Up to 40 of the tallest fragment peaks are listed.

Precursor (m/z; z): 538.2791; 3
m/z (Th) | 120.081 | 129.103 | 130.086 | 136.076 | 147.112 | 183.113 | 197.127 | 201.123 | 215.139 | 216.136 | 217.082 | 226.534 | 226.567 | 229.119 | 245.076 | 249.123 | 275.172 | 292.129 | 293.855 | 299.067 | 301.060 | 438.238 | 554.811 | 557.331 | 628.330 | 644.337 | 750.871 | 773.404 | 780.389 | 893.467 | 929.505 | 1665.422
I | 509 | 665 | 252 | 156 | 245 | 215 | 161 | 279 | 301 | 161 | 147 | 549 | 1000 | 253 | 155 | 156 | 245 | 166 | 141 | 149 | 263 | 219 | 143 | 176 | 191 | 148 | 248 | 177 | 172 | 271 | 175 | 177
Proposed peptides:
1) LDEFSKINEVYQK: 0.99
Modified residues: none | Molecular formula: C73H113N17O24 | Precursor mass error: +0.6 ppm | Explained intensity: 44% | Bond coverage: 8 of 12 | Precursor neutral mass: 1611.815 Da | Residues the ladder does not order: L1-D2, S5-K6, N8-V10
Fragment ions: F immonium at 120.081 | y1-H2O at 129.103 | y1-NH3 at 130.086 | Y immonium at 136.076 | y1 at 147.112 | a2 at 201.123 | b2 at 229.119 | y2 at 275.172 | y3 at 438.238 | y9^2+ at 554.811 | y10^2+ at 628.330 | y6 at 780.389 | y7 at 893.467

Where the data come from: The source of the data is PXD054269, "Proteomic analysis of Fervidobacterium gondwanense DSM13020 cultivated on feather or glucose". Sample organism: Fervidobacterium gondwanense DSM 13020. Sample details: strain: DSM 13020; genome: CP126501. Protease for the digest: trypsin. The mass spectrometer used for acquisition was Orbitrap Exploris 480.